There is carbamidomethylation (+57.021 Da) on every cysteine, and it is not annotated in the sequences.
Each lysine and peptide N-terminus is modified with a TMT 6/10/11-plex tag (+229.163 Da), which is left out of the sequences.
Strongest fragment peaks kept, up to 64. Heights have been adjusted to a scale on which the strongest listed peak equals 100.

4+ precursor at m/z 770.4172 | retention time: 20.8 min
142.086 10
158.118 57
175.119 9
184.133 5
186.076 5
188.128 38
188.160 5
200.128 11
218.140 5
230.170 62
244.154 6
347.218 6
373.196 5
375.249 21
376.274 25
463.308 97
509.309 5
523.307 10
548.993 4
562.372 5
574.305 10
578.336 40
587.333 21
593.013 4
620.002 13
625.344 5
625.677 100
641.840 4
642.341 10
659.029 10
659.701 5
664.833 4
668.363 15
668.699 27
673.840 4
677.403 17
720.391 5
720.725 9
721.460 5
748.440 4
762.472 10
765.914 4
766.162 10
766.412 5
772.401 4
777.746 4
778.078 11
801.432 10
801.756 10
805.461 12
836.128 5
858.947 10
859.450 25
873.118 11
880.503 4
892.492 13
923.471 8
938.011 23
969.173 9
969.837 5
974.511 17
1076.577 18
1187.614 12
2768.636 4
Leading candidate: TNENKGQGKDDQPSSGAVDSK (almost certain)
Modifications: only the fixed ones | Molecular formula: C117[13C]16H220N32[15N]4O46 | Theoretical neutral mass: 3077.6401 Da | Cleavages seen: 13 of 20 | Source protein: Rho GTPase-activating protein 18 (Arhgap18, Q8K0Q5) | Order not shown by the fragments: T1-E3, N4-K5, G6-K9, P13-S14
Peak annotations: {"b11(3+)": 625.677, "y2": 463.308, "tag ion": 230.170, "y3": 578.336, "b12(3+) 13C": 668.699, "y1": 376.274, "b11(2+)": 938.011, "b10(3+)": 587.333, "y9": 1076.577, "y4": 677.403, "b12(3+)": 668.363, "y7": 892.492, "y10-NH3": 1187.614, "y6": 805.461, "b16(3+) 13C": 778.078, "b5(2+)": 523.307, "b3": 574.305, "p-NH3(4+)": 766.162, "p-NH3(4+) 13C": 766.412, "b10(2+)": 880.503, "y5": 748.440, "p-H2O(4+)": 765.914, "b16(3+)": 777.746, "b9(3+)": 548.993}

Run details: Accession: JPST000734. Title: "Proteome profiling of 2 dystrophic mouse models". Sample species: Mus musculus. Experimental condition: strain: C57BL/6 background; material: tibialis anterior muscle; health: mixed: healthy and Duchenne muscular dystrophy models; multiplexed genotypes: wild type, mdx, mdx52 (3 mice each); fraction: IEF fraction 59. The digest was prepared with trypsin. The instrument was Q Exactive, and the fragmentation method was HCD.